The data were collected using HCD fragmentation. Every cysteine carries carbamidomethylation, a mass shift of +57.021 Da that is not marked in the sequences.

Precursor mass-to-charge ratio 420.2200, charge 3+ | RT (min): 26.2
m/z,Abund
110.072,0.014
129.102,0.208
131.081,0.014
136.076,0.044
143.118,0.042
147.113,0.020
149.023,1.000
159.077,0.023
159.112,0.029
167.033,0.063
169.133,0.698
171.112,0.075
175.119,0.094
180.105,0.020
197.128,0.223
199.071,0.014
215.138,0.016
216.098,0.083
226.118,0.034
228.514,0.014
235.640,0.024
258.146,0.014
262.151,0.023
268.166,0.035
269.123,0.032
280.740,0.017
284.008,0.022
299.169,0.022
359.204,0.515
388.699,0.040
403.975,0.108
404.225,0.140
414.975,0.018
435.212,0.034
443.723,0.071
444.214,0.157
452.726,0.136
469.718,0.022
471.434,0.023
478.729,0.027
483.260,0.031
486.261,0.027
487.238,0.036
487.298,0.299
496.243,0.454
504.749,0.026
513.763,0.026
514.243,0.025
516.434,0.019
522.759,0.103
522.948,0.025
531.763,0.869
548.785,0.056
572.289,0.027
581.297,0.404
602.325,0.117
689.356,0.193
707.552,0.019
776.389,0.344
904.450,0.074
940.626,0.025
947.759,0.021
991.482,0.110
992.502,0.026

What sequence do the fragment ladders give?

The precursor's neutral mass is 1257.638 Da, given m/z 420.2200 and charge 3+.

y series read C-terminus first; origin at water plus a proton (19.018):
y1 175.119: +156.101 = R
y2 262.151: +87.032 = S
y3 359.204: +97.053 = P
y4 487.298: +128.094 = K
y5 602.325: +115.027 = D
y6 689.356: +87.031 = S
y7 776.389: +87.033 = S
y8 904.450: +128.061 = Q
y9 991.482: +87.032 = S
Mass difference, last y ion to MH+: 267.16 = an open gap

Starting from a proton (1.007), the b series reads from the N-terminus:
b2 197.128: +196.121 = a gap, perhaps P + V
b3 268.166: +71.038 = A
b5 483.260: +215.094 = a gap, perhaps N + T, or Q + S

Reading, N- to C-terminus: [196.121]ASQSSDKPSR (unresolved stretches are given as masses).

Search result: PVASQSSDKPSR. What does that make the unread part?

196.121 Da is PV, whose residues add up to 196.121.
Peptide mass: 1257.631 Da (calculated).

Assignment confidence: 0.90
Interpreted peaks: 131.081 is int. AS-28; 143.118 is int. VA-28; 159.077 is int. AS; 169.133 is a2; 171.112 is int. VA; 175.119 is y1; 180.105 is y3^2; 197.128 is b2; 216.098 is int. SQ; 235.640 is y4-17^2; 258.146 is int. VAS; 262.151 is y2; 268.166 is b3; 359.204 is y3; 388.699 is y7^2; 443.723 is y8-18^2; 444.214 is y8-17^2; 452.726 is y8^2; 483.260 is b5; 487.238 is y9-18^2; 487.298 is y4; 496.243 is y9^2; 522.759 is y10-18^2; 531.763 is y10^2; 572.289 is y11-18^2; 581.297 is y11^2; 602.325 is y5; 689.356 is y6; 776.389 is y7; 904.450 is y8; 991.482 is y9